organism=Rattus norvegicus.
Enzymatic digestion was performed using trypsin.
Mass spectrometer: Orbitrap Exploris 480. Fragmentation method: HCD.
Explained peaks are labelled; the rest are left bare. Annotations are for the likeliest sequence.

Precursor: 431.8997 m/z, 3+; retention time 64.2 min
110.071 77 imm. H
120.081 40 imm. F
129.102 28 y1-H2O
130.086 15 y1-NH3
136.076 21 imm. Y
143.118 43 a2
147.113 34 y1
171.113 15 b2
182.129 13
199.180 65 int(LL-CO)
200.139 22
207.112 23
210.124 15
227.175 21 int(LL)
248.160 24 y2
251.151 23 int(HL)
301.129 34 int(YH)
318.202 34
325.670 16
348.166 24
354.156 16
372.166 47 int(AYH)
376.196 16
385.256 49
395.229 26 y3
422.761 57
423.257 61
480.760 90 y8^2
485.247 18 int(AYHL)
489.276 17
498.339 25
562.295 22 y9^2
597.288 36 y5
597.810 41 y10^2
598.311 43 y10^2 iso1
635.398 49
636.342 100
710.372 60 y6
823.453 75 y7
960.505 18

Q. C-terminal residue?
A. Residue: lysine (K).

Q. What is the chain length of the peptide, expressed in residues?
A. A total of 11 residues.

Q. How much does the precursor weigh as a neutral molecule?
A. 1292.677 Da; that is (m/z − 1.00728) times 3.

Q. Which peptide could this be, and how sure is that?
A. VAYHLLSDFTK
ID confidence: very high

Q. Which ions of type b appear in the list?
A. b2.